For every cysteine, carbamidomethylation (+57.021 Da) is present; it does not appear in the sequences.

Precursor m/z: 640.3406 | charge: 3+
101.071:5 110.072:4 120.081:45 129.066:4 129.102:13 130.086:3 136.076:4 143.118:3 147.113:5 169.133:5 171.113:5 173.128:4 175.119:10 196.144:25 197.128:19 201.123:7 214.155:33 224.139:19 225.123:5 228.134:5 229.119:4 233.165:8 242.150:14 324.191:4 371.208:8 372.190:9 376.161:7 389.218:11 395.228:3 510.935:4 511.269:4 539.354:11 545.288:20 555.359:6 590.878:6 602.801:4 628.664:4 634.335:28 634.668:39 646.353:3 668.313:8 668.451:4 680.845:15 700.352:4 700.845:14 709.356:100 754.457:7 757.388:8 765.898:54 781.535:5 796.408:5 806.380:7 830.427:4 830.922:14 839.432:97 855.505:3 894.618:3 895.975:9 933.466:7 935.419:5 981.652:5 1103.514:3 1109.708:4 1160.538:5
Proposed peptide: QLFLGGVDRHKQFW[Dioxidation]R 0.90
Mods: dioxidation on W14; Chemical formula: C88H131N27O22; Calculated mass: 1917.9962 Da; Cleavages seen: 11 of 14; From protein: ADP/ATP translocase 1 (SLC25A4, P12235); Stretches of unproven order: G6-V7, Q12-W14
Annotation: y_1 +R 175.119 | y_4 +QFW[Dioxidation] 668.313 | y_5 +K 796.408 | y_6 +H 933.466 | y_7^2 +R 545.288 | y_8^2 +D 602.801 | y_10^2 +GV 680.845 | y_11^2 +G 709.356 | y_12^2 +L 765.898 | y_12^3 510.935 | y_13^2 +F 839.432 | y_14^2 +L 895.975 | b_2 +QL 242.150 | b_3 +F 389.218 | y_2-NH3 376.161 | y_11-H2O^2 700.352 | y_11-NH3^2 700.845 | y_12-NH3^2 757.388 | y_13-NH3^2 830.922 | b_2-H2O 224.139 | b_2-NH3 225.123 | b_3-H2O 371.208 | b_3-NH3 372.190 | a_1 101.071 | a_2 214.155 | prec-H2O^3 634.335 | prec-NH3^3 634.668 | internal LG-CO 143.118 | internal LG 171.113 | internal LGG 228.134 | Imm-H 110.072 | Imm-F 120.081 | y_12^3+i 511.269

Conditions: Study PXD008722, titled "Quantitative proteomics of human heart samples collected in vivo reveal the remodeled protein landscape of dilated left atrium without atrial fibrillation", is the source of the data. The sample was prepared from Homo sapiens. Experimental condition: material: right atrium biopsy; clinical group: mitral valve regurgitation; fraction: 6. The digesting enzyme was trypsin. For these measurements the instrument was Q Exactive and fragmentation was done by HCD.